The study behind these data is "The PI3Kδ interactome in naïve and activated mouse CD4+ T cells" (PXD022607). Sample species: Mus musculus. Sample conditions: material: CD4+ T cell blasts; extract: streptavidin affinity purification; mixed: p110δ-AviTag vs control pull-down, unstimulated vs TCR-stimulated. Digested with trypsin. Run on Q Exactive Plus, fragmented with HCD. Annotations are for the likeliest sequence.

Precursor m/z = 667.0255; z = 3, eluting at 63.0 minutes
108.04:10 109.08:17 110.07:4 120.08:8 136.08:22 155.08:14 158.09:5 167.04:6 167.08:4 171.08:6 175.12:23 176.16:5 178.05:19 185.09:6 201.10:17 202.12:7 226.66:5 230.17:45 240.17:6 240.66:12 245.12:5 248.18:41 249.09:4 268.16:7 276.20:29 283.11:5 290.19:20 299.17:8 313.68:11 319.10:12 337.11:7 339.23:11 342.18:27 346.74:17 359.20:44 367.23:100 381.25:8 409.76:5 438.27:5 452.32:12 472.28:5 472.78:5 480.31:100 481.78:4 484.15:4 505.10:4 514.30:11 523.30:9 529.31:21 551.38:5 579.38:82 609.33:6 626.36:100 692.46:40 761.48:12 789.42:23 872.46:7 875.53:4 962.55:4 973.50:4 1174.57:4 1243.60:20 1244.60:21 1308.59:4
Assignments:
mz,ion
175.12,y1
359.20,y3
472.28,y4
529.31,y5
626.36,y6
313.68,y6++
789.42,y7
367.23,b1
480.31,b2
240.66,b2++
579.38,b3
290.19,b3++
692.46,b4
346.74,b4++
761.48,b5
381.25,b5++
409.76,b6++
875.53,b7
438.27,b7++
962.55,b8
481.78,b8++
158.09,y1-NH3
245.12,y2-NH3
342.18,y3-NH3
609.33,y6-NH3
872.46,y8-CH4SO
973.50,y9-CH4SO
1243.60,y13-CH4SO
472.78,b8-H2O++
523.30,b9-H2O++
339.23,a1
452.32,a2
551.38,a3
155.08,internal PG
167.08,internal PS-H2O
185.09,internal PS
249.09,internal TM(+15.99)
268.16,internal PGL
110.07,imm. H
136.08,imm. Y
230.17,whole tag
1244.60,y13-CH4SO iso1
Match: (+229.16)-HIVLS(-18.01)GGSTM(+15.99)YPGLPSR (strong)
Modifications: a TMT 6/10/11-plex tag on the N-terminus, dehydration on S5 and oxidation on M10 | Formula: C86[13C]4H144N23[15N]O25S | Monoisotopic mass: 1998.0560 Da | Error: -0.7 ppm | Cleavages seen: 14 of 16 | Taxon: Mus musculus | Observed mass: 1998.055 Da